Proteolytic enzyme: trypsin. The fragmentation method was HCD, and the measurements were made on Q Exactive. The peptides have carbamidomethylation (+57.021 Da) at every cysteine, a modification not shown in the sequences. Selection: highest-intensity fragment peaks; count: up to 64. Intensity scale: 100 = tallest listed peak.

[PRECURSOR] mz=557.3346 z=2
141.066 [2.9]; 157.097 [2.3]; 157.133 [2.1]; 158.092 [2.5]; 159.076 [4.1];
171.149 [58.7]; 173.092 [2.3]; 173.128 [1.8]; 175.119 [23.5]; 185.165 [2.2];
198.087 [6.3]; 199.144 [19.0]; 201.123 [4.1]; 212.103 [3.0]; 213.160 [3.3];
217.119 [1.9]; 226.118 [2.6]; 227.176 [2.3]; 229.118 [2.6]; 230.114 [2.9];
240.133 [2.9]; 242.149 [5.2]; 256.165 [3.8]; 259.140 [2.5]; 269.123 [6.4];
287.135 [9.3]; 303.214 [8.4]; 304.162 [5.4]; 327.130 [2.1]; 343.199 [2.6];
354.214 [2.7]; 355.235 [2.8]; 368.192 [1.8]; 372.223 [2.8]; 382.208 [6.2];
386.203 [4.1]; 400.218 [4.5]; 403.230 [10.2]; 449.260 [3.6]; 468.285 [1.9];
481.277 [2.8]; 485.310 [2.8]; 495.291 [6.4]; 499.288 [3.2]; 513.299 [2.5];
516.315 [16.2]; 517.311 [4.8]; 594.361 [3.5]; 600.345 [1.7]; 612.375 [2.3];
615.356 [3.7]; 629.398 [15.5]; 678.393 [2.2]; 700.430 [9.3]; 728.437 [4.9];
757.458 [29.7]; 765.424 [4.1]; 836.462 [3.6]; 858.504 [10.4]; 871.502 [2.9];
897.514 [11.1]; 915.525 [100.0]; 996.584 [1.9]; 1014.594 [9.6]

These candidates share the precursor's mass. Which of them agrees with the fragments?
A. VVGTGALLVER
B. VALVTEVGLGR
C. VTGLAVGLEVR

Final answer: A, VVGTGALLVER.

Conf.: near certain, 99%
Annotation:
* 141.066 = GT-H2O internal
* 157.097 = VG internal
* 158.092 = y1-NH3
* 159.076 = GT internal
* 171.149 = a2
* 175.119 = y1
* 185.165 = LV-CO internal
* 199.144 = b2
* 201.123 = VE-CO internal
* 212.103 = TGA-H2O internal
* 213.160 = LV internal
* 227.176 = LL internal
* 229.118 = VE internal
* 230.114 = TGA internal
* 242.149 = GAL internal
* 256.165 = b3
* 287.135 = y2-NH3
* 304.162 = y2
* 343.199 = TGAL internal
* 355.235 = GALL internal
* 386.203 = y3-NH3
* 403.230 = y3
* 449.260 = y9-H2O++
* 499.288 = y4-NH3
* 516.315 = y4
* 612.375 = y5-NH3
* 629.398 = y5
* 700.430 = y6
* 757.458 = y7
* 858.504 = y8
* 897.514 = y9-H2O
* 915.525 = y9
* 996.584 = y10-H2O
* 1014.594 = y10